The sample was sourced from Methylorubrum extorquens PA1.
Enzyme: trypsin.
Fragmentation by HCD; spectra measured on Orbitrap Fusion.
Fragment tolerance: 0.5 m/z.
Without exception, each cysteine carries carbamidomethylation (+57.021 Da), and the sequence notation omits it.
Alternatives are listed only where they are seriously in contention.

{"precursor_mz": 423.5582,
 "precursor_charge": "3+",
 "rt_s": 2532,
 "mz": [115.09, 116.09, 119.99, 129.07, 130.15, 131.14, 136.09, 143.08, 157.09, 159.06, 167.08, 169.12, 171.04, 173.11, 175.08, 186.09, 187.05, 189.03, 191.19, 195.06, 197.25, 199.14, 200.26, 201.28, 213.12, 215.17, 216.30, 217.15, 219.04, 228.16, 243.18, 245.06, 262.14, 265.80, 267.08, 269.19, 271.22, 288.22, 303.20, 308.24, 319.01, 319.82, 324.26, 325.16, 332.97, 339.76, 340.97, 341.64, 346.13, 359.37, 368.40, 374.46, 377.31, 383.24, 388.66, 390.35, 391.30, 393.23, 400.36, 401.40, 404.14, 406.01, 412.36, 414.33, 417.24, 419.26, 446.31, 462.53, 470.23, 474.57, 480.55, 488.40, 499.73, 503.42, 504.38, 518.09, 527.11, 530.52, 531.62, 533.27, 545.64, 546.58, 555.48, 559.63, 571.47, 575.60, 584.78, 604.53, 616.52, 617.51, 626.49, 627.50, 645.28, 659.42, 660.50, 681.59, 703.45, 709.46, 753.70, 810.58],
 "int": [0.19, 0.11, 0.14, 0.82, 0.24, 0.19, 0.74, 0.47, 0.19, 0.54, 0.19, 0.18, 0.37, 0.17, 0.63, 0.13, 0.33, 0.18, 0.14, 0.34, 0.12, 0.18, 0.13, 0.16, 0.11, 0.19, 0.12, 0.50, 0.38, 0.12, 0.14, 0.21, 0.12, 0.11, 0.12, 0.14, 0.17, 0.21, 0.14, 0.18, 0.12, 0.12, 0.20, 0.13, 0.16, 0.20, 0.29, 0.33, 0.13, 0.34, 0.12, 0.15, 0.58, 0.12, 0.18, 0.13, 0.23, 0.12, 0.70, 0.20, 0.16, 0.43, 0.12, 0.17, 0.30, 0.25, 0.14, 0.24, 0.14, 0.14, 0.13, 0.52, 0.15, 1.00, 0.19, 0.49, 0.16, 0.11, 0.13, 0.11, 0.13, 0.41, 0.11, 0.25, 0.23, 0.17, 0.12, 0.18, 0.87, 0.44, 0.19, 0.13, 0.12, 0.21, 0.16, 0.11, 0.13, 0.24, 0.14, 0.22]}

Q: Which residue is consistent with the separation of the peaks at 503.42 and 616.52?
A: The peaks are 113.10 apart, matching leucine or isoleucine (L/I) with residue mass 113.08.

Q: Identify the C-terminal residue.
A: The residue is arginine (R).

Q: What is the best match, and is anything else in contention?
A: TDEIGHLSGALR
Reliability: very high, 98%

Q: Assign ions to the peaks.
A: y5 (503.42), y6 (616.52), y1 (175.08), y7 2+ (377.31), b2 (217.15), y6 13C (617.51), y8 2+ (406.01), y3 (359.37), y9 2+ (462.53), y8 (810.58), y2 (288.22), y5 13C (504.38), b2-H2O (199.14), y10 2+ (527.11), b3 (346.13)

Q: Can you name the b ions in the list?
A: b2 and b3.

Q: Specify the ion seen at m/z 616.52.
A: The peak at m/z 616.52 belongs to y6, i.e. the last 6 residues (LSGALR), charge 1+.